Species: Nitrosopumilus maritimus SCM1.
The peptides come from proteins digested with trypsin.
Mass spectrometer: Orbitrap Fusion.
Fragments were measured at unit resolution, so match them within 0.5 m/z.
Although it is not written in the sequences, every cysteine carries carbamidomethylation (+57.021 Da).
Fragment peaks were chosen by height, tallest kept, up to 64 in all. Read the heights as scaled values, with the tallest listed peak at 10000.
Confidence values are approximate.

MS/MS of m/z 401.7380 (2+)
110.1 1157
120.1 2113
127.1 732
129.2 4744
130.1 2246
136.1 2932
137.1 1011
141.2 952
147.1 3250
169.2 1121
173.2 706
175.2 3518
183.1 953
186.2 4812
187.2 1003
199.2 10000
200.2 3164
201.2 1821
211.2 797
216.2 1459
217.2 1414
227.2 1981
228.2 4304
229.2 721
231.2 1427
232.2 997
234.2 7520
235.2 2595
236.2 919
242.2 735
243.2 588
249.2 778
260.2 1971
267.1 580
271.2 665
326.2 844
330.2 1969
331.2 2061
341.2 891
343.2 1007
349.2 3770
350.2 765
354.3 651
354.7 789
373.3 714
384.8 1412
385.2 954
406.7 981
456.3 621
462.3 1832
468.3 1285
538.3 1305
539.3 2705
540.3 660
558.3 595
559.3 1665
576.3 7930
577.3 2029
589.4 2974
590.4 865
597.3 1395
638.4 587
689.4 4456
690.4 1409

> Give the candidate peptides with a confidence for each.
1) IINLDSK - 0.99

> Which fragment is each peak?
129.2 y1-H2O, 147.1 y1, 199.2 a2, 216.2 y2-H2O, 227.2 b2, 234.2 y2, 331.2 y3-H2O, 341.2 b3, 349.2 y3, 350.2 y3 isotope, 462.3 y4, 558.3 y5-H2O, 559.3 y5-NH3, 576.3 y5, 577.3 y5 isotope, 638.4 b6-H2O, 689.4 y6, 690.4 y6 isotope

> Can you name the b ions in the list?
b2 and b3.

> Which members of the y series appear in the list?
y1, y2, y3, y4, y5 and y6.